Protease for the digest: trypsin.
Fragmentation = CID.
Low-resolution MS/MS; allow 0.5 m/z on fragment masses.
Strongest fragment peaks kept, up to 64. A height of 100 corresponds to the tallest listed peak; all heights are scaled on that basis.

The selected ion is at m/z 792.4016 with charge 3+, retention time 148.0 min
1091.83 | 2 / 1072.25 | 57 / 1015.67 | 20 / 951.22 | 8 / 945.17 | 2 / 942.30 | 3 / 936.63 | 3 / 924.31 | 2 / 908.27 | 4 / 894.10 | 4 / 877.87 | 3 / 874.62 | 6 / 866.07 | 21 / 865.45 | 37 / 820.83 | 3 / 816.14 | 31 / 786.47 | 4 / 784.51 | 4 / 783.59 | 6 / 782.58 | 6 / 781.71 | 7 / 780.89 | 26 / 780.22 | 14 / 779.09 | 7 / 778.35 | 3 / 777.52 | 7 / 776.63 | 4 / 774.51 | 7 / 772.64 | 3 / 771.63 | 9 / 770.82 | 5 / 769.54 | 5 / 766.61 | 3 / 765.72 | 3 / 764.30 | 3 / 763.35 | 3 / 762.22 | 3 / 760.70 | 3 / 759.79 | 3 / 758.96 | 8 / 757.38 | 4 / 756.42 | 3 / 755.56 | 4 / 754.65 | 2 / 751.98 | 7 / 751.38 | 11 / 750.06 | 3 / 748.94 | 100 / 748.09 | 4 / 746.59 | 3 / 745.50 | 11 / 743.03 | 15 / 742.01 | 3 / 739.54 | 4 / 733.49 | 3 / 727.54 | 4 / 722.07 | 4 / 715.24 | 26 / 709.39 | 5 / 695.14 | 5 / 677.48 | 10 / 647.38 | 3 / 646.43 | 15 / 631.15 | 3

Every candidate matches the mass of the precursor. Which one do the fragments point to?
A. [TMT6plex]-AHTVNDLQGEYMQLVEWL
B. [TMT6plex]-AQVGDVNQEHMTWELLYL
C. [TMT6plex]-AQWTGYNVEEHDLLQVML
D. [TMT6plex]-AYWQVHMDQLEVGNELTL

Answer: D
Matched b and y ions stand at 2 for A, 2 for B, 2 for C and 15 for D.

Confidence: 99%
Identified fragments:
646.43	y6
647.38	y6+i
745.50	y7
746.59	y7+i
751.38	b10²⁺
816.14	b11²⁺
865.45	b12²⁺
951.22	b14²⁺
1015.67	b15²⁺
1072.25	b16²⁺